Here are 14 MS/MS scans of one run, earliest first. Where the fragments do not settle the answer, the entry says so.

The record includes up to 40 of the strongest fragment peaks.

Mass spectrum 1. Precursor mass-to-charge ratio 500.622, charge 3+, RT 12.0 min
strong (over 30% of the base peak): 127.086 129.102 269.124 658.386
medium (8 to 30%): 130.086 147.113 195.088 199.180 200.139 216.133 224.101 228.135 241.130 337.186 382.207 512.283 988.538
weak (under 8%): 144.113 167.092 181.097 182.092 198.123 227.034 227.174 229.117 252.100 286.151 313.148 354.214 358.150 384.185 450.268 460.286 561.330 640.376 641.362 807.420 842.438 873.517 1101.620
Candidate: K(carb)NILDSKPTANKK [50%]; or (carb)-KNILDSKPTANKK [35%]; or anything else [15%]
Protein: Coronin-1C (CORO1C, Q9ULV4)
Ion assignments (first sequence): 129.102 = y1-H2O; 130.086 = y1-NH3; 144.113 = a1; 147.113 = y1; 198.123 = int(SK-H2O); 199.180 = int(IL-CO); 200.139 = int(NI-CO); 216.133 = int(SK); 227.174 = int(IL); 228.135 = int(NI); 229.117 = int(LD); 269.124 = b2-NH3; 286.151 = b2; 382.207 = b3-NH3; 384.185 = int(PTAN); 460.286 = y4; 512.283 = int(PTANK); 561.330 = y5; 640.376 = y6-H2O; 641.362 = y6-NH3; 658.386 = y6; 873.517 = y8; 988.538 = y9; 1101.620 = y10

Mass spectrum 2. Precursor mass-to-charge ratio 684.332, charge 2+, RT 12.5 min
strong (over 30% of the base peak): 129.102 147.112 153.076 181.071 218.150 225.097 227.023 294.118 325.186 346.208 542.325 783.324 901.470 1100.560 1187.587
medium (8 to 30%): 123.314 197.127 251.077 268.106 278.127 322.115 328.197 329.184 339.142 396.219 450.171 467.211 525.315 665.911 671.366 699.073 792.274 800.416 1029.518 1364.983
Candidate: (carb)-HSAQTEEPVQAK [90%]
Intensity explained: 67%; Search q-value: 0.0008; Protein: Pericentriolar material 1 protein (PCM1, Q15154)
Ion assignments: 129.102 = y1-H2O; 147.112 = y1; 153.076 = a1; 181.071 = b1; 197.127 = int(PV); 218.150 = y2; 268.106 = b2; 325.186 = int(PVQ); 328.197 = y3-H2O; 329.184 = y3-NH3; 339.142 = b3; 346.208 = y3; 450.171 = b4-NH3; 542.325 = y5; 671.366 = y6; 800.416 = y7; 901.470 = y8; 1029.518 = y9; 1100.560 = y10; 1187.587 = y11

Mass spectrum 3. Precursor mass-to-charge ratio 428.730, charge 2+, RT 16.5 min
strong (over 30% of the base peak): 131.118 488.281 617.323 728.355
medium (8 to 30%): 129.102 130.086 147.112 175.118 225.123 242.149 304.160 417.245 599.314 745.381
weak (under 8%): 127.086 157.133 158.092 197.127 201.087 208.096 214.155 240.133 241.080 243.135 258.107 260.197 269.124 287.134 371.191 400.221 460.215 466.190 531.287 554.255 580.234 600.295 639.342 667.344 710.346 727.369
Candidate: no peptide assigned

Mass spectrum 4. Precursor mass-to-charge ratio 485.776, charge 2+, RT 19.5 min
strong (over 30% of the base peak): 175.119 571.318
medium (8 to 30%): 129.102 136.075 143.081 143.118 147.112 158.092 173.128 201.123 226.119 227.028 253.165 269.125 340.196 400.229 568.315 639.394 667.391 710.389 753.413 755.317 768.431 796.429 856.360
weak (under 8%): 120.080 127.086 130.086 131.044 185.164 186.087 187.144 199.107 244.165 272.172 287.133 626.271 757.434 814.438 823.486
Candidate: (carb)-SLRPAVER [85%]; or anything else [15%]
Intensity explained: 56%; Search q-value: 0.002; Protein: Microtubule-actin cross-linking factor 1, isoforms 1/2/3/4/5 (MACF1, Q9UPN3)
Ion assignments: 131.044 = b1; 158.092 = y1-NH3; 175.119 = y1; 226.119 = b2-H2O; 287.133 = y2-NH3; 400.229 = b3; 568.315 = b5; 571.318 = y5; 639.394 = a6; 667.391 = b6; 710.389 = y6-NH3; 768.431 = a7; 796.429 = b7

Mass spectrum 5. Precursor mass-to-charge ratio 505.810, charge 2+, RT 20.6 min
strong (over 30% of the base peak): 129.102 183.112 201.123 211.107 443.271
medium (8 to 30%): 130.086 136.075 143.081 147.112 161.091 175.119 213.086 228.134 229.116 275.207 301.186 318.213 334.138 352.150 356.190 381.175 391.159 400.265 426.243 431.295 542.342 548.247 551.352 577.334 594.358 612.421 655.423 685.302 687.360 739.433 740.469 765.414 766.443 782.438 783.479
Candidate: VQQLVPK(carb)R [90%]
Intensity explained: 23%; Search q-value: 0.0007; Protein: Alpha-actinin-4 (ACTN4, O43707)
Ion assignments: 175.119 = y1; 211.107 = b2-NH3; 228.134 = b2; 356.190 = b3; 426.243 = y3-NH3; 443.271 = y3; 542.342 = y4; 655.423 = y5; 783.479 = y6

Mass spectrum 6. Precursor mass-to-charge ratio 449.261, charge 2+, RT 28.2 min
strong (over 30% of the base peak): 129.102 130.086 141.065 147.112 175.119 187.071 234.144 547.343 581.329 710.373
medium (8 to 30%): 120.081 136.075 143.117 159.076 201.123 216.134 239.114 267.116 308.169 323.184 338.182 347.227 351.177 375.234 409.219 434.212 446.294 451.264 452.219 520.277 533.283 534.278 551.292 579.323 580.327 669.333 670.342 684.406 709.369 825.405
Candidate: (carb)-GLHTVLSK [90%]
Intensity explained: 52%; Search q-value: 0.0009; Protein: Mid1-interacting protein 1 (MID1IP1, Q9NPA3)
Ion assignments: 129.102 = y1-H2O; 130.086 = y1-NH3; 147.112 = y1; 216.134 = y2-H2O; 234.144 = y2; 323.184 = a3; 338.182 = int(HTV); 347.227 = y3; 351.177 = b3; 434.212 = b4-H2O; 446.294 = y4; 451.264 = int(LHTV); 452.219 = b4; 533.283 = b5-H2O; 547.343 = y5; 551.292 = b5; 684.406 = y6

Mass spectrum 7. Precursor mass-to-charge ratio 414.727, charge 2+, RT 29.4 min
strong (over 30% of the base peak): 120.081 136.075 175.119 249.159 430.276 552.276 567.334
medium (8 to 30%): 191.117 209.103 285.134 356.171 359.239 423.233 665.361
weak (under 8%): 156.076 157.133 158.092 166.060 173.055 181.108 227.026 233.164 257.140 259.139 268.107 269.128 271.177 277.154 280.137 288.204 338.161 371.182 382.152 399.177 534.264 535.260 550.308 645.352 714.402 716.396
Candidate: (carb)-AFHAALR [85%]; or anything else [15%]
Intensity explained: 56%; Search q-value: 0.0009; Protein: Actin-related protein 2/3 complex subunit 5-like protein (ARPC5L, Q9BPX5)
Ion assignments: 120.081 = imm(F); 158.092 = y1-NH3; 175.119 = y1; 181.108 = int(HA-CO); 209.103 = int(HA); 257.140 = int(FH-CO); 271.177 = y2-NH3; 280.137 = int(HAA); 285.134 = int(FH); 288.204 = y2; 356.171 = int(FHA); 359.239 = y3; 371.182 = a3; 399.177 = b3; 430.276 = y4; 550.308 = y5-NH3; 567.334 = y5; 714.402 = y6

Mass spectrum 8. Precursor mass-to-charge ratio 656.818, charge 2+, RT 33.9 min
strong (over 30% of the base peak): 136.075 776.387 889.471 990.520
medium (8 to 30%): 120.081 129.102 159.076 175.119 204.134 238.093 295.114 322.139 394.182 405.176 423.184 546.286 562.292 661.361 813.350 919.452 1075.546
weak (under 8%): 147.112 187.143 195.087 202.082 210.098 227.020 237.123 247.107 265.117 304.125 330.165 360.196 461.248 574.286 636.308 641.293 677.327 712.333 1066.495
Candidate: (carb)-GHGVLEMPSGTGK [85%]; or anything else [15%]
Intensity explained: 23%; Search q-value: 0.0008; Protein: General transcription and DNA repair factor IIH helicase subunit XPD (ERCC2, P18074)
Ion assignments: 129.102 = y1-H2O; 147.112 = y1; 204.134 = y2; 210.098 = a2; 238.093 = b2; 295.114 = b3; 330.165 = y7-H2O++; 394.182 = b4; 546.286 = y6; 636.308 = b6; 677.327 = y7; 919.452 = y9; 1075.546 = y11

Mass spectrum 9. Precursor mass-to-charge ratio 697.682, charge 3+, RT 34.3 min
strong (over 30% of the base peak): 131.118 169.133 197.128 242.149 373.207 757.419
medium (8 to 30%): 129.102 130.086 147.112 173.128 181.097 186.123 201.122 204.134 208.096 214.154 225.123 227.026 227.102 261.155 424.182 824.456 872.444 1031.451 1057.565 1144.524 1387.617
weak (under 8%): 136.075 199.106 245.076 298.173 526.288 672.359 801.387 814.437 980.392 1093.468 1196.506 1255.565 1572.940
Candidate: LQIASDENYK(cam)DPTNLQGK [40%]; or anything else [60%]
Ion assignments: 129.102 = y1-H2O; 130.086 = y1-NH3; 136.075 = imm(Y); 147.112 = y1; 186.123 = y2-H2O; 204.134 = y2; 214.154 = a2; 225.123 = b2-NH3; 242.149 = b2; 757.419 = y7; 872.444 = y8; 1057.565 = y9

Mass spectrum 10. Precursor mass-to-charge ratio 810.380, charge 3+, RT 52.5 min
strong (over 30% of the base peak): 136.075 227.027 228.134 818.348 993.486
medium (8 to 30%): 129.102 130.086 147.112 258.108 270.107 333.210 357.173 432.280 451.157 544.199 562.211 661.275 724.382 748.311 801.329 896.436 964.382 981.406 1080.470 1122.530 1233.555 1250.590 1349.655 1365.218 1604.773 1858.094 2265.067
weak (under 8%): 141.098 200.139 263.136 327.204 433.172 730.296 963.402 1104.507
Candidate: (carb)-KDGSC(cam)GVAYVVQEPGDYEVSVK [75%]; or K(carb)DGSC(cam)GVAYVVQEPGDYEVSVK [10%]
Protein: Filamin-A (FLNA, P21333)
Ion assignments (first sequence): 129.102 = y1-H2O; 130.086 = y1-NH3; 136.075 = imm(Y); 147.112 = y1; 200.139 = int(VQ-CO); 228.134 = int(VQ); 258.108 = int(QE); 263.136 = int(YV); 270.107 = b2-NH3; 327.204 = int(VVQ); 333.210 = y3; 432.280 = y4; 433.172 = int(PGDY); 562.211 = int(PGDYE); 724.382 = y6; 801.329 = b8-NH3; 818.348 = b8; 896.436 = y8; 963.402 = b9-H2O; 964.382 = b9-NH3; 981.406 = b9; 993.486 = y9; 1080.470 = b10; 1104.507 = y10-H2O; 1122.530 = y10; 1233.555 = y11-NH3; 1250.590 = y11; 1349.655 = y12

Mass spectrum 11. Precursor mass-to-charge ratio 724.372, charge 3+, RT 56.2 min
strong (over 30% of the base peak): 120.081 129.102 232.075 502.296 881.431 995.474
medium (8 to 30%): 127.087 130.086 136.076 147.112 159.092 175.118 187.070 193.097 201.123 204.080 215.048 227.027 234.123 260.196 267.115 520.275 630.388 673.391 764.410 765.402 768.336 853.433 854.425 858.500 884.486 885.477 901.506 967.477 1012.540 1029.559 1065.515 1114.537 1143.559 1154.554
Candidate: AC(cam)PRPEGLNFQDLK(carb)NQLK [90%]
Intensity explained: 61%; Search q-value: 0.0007; Protein: Replication protein A 32 kDa subunit (RPA2, P15927)
Ion assignments: 120.081 = imm(F); 129.102 = y1-H2O; 130.086 = y1-NH3; 147.112 = y1; 187.070 = int(EG); 204.080 = a2; 232.075 = b2; 260.196 = y2; 502.296 = y4; 673.391 = y5; 768.336 = b7; 853.433 = a8; 881.431 = b8; 884.486 = y7-NH3; 901.506 = y7; 967.477 = a9; 995.474 = b9; 1012.540 = y8-NH3; 1029.559 = y8

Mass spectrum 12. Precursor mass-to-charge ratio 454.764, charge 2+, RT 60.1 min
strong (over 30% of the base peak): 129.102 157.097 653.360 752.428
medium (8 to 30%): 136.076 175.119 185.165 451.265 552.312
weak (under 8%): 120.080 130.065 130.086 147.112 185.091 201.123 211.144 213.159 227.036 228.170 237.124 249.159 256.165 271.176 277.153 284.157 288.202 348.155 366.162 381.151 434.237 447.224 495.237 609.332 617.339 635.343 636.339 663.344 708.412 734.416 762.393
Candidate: (carb)-IVTTYIR [85%]; or anything else [15%]
Intensity explained: 82%; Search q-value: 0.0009; Protein: Dynamin-2 (DNM2, P50570)
Ion assignments: 129.102 = a1; 136.076 = imm(Y); 157.097 = b1; 175.119 = y1; 201.123 = int(VT); 228.170 = a2; 249.159 = int(YI-CO); 256.165 = b2; 271.176 = y2-NH3; 277.153 = int(YI); 288.202 = y2; 348.155 = int(TTY-H2O); 366.162 = int(TTY); 434.237 = y3-NH3; 451.265 = y3; 552.312 = y4; 635.343 = y5-H2O; 636.339 = y5-NH3; 653.360 = y5; 752.428 = y6

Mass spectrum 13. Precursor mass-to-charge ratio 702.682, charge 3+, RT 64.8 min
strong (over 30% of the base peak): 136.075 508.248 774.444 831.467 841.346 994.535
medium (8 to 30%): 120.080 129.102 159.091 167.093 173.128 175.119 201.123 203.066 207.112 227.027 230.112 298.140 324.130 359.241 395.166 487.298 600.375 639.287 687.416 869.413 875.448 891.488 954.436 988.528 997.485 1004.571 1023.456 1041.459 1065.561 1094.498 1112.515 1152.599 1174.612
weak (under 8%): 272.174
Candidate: (cam)-HEALMSDLSAYGSSIQALR [35%]; or H(cam)EALMSDLSAYGSSIQALR [35%]; or HE(cam)ALMSDLSAYGSSIQALR [5%]; or anything else [25%]
Ion assignments (first sequence): 136.075 = imm(Y); 167.093 = a1; 173.128 = int(LS-CO); 175.119 = y1; 201.123 = int(LS); 203.066 = int(SD); 324.130 = b2; 359.241 = y3; 395.166 = b3; 487.298 = y4; 508.248 = b4; 600.375 = y5; 639.287 = b5; 687.416 = y6; 774.444 = y7; 831.467 = y8; 841.346 = b7; 954.436 = b8; 994.535 = y9; 1023.456 = b9-H2O; 1041.459 = b9; 1065.561 = y10; 1094.498 = b10-H2O; 1112.515 = b10; 1152.599 = y11

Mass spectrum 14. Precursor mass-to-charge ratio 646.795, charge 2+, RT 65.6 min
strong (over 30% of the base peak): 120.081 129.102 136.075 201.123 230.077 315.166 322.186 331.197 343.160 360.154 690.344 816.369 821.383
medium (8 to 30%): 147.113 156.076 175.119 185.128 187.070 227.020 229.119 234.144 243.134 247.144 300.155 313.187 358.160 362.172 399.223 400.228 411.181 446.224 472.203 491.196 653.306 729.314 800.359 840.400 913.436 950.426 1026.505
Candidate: (carb)-ADIEMPFDPSK [85%]; or anything else [15%]
Intensity explained: 64%; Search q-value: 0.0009; Protein: Filamin-B (FLNB, O75369)
Ion assignments: 120.081 = imm(F); 129.102 = y1-H2O; 147.113 = y1; 201.123 = int(DI-CO); 229.119 = int(DI); 230.077 = b2; 234.144 = y2; 243.134 = int(IE); 313.187 = y3-H2O; 315.166 = a3; 331.197 = y3; 343.160 = b3; 358.160 = int(DIE); 360.154 = int(PFD); 446.224 = y4; 472.203 = b4; 491.196 = int(MPFD); 690.344 = y6; 821.383 = y7; 950.426 = y8

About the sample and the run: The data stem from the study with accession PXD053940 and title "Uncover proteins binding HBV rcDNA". The material is from Homo sapiens. Biotinylated HBV rcDNA on streptavidin magnetic beads incubated 5 min with HepG2-NTCP-K7 extract; washed, proteins eluted in 8 M urea, digested; LC-MS/MS on Orbitrap Exploris 480. Conditions of this sample: strain: HepG2-NTCP-K7; material: cell extract; time: 5 min; extract: streptavidin bead pull-down, urea elution. Digested with trypsin. Fragmentation: HCD; instrument: Orbitrap Exploris 480.